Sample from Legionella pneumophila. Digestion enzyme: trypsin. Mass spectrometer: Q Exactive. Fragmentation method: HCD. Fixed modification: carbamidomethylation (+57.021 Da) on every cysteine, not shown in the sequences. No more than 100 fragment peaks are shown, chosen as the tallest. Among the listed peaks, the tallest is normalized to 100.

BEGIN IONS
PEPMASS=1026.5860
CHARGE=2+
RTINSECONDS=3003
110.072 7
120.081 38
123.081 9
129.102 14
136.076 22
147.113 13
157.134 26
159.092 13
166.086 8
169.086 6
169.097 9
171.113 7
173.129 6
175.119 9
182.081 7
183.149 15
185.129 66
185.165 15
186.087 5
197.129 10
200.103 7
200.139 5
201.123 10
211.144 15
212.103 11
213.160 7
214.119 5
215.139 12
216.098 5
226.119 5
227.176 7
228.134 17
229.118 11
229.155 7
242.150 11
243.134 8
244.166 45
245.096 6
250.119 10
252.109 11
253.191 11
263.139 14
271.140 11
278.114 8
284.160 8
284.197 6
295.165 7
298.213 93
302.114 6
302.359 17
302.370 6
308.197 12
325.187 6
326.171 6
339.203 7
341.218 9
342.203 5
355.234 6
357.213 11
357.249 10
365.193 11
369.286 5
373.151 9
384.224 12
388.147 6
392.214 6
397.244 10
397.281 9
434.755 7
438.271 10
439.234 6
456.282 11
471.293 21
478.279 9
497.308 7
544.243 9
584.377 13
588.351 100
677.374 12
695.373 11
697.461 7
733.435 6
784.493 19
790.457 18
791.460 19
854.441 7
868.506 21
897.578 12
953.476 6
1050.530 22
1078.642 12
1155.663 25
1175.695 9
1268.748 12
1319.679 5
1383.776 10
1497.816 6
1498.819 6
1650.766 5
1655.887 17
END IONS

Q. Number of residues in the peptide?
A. Number of residues: 19.

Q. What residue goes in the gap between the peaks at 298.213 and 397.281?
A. The observed gap, 99.068, agrees with the residue mass of valine (V), 99.068.

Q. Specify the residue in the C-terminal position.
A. Residue: lysine (K).

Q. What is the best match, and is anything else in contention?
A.
#1 AILVGTNDIEELSLINLPK (prob. 0.99)

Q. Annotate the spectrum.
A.
y1	147.113
y2	244.166
y3	357.249
y4	471.293
y5	584.377
y6	697.461
y7	784.493
y8	897.578
y10	1155.663
y11	1268.748
y12	1383.776
y13	1497.816
y15	1655.887
b2	185.129
b3	298.213
b4	397.281
y1-H2O	129.102
a2	157.134
a4	369.286
internal-NLP	325.187
internal-LIN	341.218
internal-GTND	388.147
internal-INLP	438.271
y13 13C	1498.819

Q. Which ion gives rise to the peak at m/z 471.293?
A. The ion y4 gives the peak at m/z 471.293; it corresponds to the last 4 residues (NLPK), charge 1+.

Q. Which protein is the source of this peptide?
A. Cell shape-determining protein MreC (mreC, A0A0C9NKP6), residues 201 to 219.

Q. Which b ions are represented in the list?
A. b2, b3 and b4.